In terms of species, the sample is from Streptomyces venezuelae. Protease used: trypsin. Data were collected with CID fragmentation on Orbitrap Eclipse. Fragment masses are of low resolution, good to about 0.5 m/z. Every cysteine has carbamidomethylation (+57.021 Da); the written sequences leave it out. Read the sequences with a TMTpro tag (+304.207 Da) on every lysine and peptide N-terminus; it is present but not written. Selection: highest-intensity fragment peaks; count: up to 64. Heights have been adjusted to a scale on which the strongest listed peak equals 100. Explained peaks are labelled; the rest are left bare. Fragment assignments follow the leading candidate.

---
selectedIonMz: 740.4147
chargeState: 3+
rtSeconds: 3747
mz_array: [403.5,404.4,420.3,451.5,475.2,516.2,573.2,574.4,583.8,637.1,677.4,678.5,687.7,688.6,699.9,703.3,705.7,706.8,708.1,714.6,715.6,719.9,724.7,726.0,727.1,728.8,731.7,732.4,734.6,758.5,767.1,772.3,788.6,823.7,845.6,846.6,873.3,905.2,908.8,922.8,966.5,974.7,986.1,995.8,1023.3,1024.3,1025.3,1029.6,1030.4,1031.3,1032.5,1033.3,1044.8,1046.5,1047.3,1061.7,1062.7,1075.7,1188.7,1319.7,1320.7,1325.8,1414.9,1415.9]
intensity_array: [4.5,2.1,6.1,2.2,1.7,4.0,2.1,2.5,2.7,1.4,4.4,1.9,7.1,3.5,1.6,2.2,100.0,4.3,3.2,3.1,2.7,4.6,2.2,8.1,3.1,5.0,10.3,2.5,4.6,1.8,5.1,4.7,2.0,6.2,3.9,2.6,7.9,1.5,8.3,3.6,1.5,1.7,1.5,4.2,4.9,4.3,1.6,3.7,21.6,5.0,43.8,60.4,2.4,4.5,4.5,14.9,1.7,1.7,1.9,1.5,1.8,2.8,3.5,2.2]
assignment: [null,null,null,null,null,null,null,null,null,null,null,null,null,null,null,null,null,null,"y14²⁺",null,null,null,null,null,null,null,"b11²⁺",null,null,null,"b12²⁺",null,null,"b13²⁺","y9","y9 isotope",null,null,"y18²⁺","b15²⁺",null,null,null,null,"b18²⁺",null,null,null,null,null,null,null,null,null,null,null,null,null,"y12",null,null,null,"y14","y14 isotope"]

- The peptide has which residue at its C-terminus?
  R = arginine.

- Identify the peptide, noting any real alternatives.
  - VSTGRPELTESAIVVSGGR: high

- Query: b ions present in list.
  b11, b12, b13, b15 and b18.

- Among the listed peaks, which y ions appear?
  y9, y12, y14 and y18.

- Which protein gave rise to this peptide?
  Electron transfer flavoprotein subunit alpha (DEJ46_08560, A0A5P2ALR1), residues 190 to 208.

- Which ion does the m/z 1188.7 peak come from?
  Peak at m/z 1188.7, assigned y12: the last 12 residues (LTESAIVVSGGR), charge 1+.